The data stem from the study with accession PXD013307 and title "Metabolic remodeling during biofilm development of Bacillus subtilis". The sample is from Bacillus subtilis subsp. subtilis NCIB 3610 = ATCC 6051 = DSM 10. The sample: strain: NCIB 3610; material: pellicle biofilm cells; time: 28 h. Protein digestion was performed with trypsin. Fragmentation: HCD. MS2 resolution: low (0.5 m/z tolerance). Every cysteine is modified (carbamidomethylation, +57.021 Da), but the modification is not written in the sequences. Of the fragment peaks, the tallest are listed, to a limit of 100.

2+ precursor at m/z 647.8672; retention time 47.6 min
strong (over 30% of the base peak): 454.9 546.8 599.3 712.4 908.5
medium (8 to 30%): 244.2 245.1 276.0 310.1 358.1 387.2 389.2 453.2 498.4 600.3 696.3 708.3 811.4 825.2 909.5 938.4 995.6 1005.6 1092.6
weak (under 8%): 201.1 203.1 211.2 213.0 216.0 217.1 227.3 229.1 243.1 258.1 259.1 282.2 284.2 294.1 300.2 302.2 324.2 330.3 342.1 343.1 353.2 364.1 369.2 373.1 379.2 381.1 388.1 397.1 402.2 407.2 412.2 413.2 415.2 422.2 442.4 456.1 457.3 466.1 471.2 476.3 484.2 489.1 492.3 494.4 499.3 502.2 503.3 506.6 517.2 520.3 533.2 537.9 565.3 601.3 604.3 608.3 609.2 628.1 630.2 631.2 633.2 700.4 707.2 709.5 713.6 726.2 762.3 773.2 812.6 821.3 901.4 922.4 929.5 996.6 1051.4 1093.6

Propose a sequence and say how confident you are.
SDPSPVLPILEK
P(correct): 0.99
Competing matches: none found

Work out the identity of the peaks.
276.0 -> y2; 389.2 -> y3; 502.2 -> y4; 599.3 -> y5; 712.4 -> y6; 811.4 -> y7; 908.5 -> y8; 454.9 -> y8++; 995.6 -> y9; 498.4 -> y9++; 1092.6 -> y10; 546.8 -> y10++; 203.1 -> b2; 387.2 -> b4; 696.3 -> b7; 258.1 -> y2-H2O; 466.1 -> b5-H2O; 565.3 -> b6-H2O; 388.1 -> b4 13C; 600.3 -> y5 13C; 713.6 -> y6 13C; 812.6 -> y7 13C; 909.5 -> y8 13C; 996.6 -> y9 13C; 1093.6 -> y10 13C

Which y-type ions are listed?
y2, y3, y4, y5, y6, y7, y8, y9 and y10.

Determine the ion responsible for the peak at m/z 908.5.
The peak at m/z 908.5 comes from y8, that is, the last 8 residues (PVLPILEK), charge 1+.

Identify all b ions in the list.
b2, b4 and b7.